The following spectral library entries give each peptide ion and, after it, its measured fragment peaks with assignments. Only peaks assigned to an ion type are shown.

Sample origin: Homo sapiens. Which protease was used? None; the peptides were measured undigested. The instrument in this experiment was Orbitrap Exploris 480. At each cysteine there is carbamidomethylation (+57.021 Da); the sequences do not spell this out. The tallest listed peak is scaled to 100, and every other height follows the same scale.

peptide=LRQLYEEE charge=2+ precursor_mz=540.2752
mz:101.071 int:4 Imm-Q
mz:102.055 int:53 Imm-E
mz:130.050 int:27 y1-H2O
mz:136.076 int:32 Imm-Y
mz:148.061 int:73 y1
mz:253.166 int:8 b2-NH3
mz:259.093 int:68 y2-H2O
mz:265.119 int:4 int YE-CO
mz:270.193 int:6 b2
mz:277.103 int:14 y2
mz:293.114 int:8 int YE
mz:388.135 int:7 y3-H2O
mz:398.253 int:6 b3
mz:402.226 int:5 b6++
mz:483.343 int:10 a4
mz:511.336 int:43 b4
mz:646.406 int:14 a5
mz:674.400 int:63 b5
mz:775.450 int:17 a6
mz:803.443 int:100 b6
mz:904.495 int:15 a7
mz:932.486 int:53 b7
Conf.: 0.99